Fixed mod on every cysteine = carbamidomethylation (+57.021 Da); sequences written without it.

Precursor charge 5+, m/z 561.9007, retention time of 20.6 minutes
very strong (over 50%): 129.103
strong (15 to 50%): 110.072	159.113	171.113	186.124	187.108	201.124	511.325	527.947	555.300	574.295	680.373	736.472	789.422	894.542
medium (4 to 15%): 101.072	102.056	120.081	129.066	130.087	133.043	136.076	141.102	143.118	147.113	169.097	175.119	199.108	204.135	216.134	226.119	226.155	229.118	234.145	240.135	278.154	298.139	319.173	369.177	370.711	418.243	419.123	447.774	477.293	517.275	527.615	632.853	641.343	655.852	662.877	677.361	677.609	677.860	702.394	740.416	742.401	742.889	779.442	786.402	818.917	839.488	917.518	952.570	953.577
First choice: VSGLGEKVDVGKDQEFTVKSKGAGGQGK
Chance of being right: 90%
Other candidates: -
PTMs: none
Calculated mass: 2804.4668 Da
Mass error: +0.1 ppm
Explained intensity: 39%
Source protein: Filamin-A (FLNA, P21333)
Protein positions: 976-1003
Neutral mass: 2804.467 Da
Order not fixed by the main ion series: V1-S2, G3-K12, D13-E15, F16-V18, A23-Q26
What each peak is:
| m/z | ion |
|---|---|
| 129.10 | y1-H2O |
| 574.30 | y7 |
| 159.11 | a2 |
| 187.11 | b2 |
| 186.12 | y2-H2O |
| 789.42 | y9 |
| 147.11 | y1 |
| 120.08 | imm(F) |
| 130.09 | y1-NH3 |
| 204.14 | y2 |
| 169.10 | b2-H2O |
| 102.06 | imm(E) |
| 226.12 | b3-H2O |
| 818.92 | y16++ |
| 101.07 | imm(Q) |
| 702.39 | y8 |
| 917.52 | y10 |
| 216.13 | a3 |
| 517.28 | y6 |
| 632.85 | y13++ |

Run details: The sample comes from Homo sapiens. The peptides result from digestion with trypsin. The spectra were recorded with HCD fragmentation.